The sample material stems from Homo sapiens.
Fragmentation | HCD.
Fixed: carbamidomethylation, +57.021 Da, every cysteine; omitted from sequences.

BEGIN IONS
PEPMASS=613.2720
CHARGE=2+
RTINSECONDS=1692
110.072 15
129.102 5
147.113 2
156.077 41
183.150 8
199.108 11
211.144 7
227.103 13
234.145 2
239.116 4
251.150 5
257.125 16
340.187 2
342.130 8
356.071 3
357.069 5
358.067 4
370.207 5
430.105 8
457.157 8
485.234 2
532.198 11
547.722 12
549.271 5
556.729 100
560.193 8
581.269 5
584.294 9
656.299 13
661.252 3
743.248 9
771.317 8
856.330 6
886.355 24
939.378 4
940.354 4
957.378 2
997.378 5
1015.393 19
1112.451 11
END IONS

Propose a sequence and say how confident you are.
IPEDDGNDLTH
Reliability: 0.99
Not ruled out: none in contention

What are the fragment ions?
H immonium	110.072
y1	156.077
a2	183.150
int(PE-CO)	199.108
b2	211.144
int(PE)	227.103
y2-H2O	239.116
y2	257.125
b3	340.187
int(PED)	342.130
y3	370.207
int(PEDD)	457.157
y4	485.234
y10-H2O²⁺	547.722
y10²⁺	556.729
y5-H2O	581.269
y6	656.299
b8	856.330
y8	886.355
y9-H2O	997.378
y9	1015.393
y10	1112.451

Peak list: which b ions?
b2, b3 and b8.

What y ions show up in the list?
y1, y2, y3, y4, y6, y8, y9 and y10.

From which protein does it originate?
Cytohesin-1 (CYTH1, Q15438), residues 246 to 256; number of other genes with the same peptide: 3.

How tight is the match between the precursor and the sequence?
Expected m/z 613.2702; deviation +2.9 ppm.